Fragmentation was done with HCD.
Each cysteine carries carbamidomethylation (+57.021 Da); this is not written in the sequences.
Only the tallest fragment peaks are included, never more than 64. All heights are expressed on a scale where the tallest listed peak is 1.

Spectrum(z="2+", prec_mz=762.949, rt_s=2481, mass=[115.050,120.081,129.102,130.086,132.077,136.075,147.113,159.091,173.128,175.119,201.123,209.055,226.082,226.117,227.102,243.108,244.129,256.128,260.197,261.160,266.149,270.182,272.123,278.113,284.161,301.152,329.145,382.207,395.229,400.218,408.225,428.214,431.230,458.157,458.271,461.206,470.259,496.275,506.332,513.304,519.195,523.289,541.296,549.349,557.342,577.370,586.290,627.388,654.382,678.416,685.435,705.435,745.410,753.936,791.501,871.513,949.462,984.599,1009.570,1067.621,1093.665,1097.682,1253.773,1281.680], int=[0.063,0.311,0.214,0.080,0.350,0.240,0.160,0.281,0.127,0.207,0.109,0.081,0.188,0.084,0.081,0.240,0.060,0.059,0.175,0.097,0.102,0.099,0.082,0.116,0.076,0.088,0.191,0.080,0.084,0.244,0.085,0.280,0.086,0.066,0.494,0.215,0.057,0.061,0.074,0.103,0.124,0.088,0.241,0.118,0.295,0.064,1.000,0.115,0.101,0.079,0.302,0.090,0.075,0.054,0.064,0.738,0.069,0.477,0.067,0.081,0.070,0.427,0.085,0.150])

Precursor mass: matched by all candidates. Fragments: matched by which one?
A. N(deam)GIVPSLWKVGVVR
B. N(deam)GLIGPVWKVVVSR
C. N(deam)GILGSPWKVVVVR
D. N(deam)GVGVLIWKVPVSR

N(deam)GVGVLIWKVPVSR, choice D.

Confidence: 0.99
Assignments: 159.091 = imm(W); 175.119 = y1+; 244.129 = a3+; 266.149 = internal PVS-H2O; 270.182 = internal GVL; 272.123 = b3+; 284.161 = internal PVS; 301.152 = a4+; 329.145 = b4+; 400.218 = a5+; 428.214 = b5+; 458.271 = y4+; 513.304 = a6+; 523.289 = b6-H2O+; 541.296 = b6+; 549.349 = y9++; 557.342 = y5+; 627.388 = y11++; 654.382 = b7+; 685.435 = y6+; 705.435 = y13++; 753.936 = parent-H2O++; 871.513 = y7+; 984.599 = y8+; 1067.621 = b10+; 1097.682 = y9+; 1253.773 = y11+